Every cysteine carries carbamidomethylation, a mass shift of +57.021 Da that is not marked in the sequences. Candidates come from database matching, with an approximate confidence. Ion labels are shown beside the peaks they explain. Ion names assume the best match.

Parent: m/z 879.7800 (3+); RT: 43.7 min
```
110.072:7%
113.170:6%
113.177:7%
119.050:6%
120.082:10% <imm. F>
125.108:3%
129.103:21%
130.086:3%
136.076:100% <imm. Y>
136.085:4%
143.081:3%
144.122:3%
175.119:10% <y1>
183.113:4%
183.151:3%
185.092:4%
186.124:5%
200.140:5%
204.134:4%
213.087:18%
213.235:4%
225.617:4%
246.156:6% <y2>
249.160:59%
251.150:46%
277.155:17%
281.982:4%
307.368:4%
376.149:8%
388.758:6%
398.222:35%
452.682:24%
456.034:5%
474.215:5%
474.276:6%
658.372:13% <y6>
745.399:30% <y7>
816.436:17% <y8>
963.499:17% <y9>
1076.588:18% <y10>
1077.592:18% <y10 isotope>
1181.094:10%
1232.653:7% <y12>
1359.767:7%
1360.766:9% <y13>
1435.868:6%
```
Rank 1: [+42.0106]-LYGSGDQEAWQKGVLFASGQNLAR 0.90
Mods: acetylation on the N-terminus | Molecular formula: C117H177N33O37 | Calculated mass: 2636.2983 Da | Matched intensity: 42% | Cleavages seen: 9 of 23 | From protein: Cytosol aminopeptidase (LAP3, P28838)

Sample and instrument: Sample: Homo sapiens. Proteins were proteolysed with trypsin. Tandem mass spectra were obtained by HCD.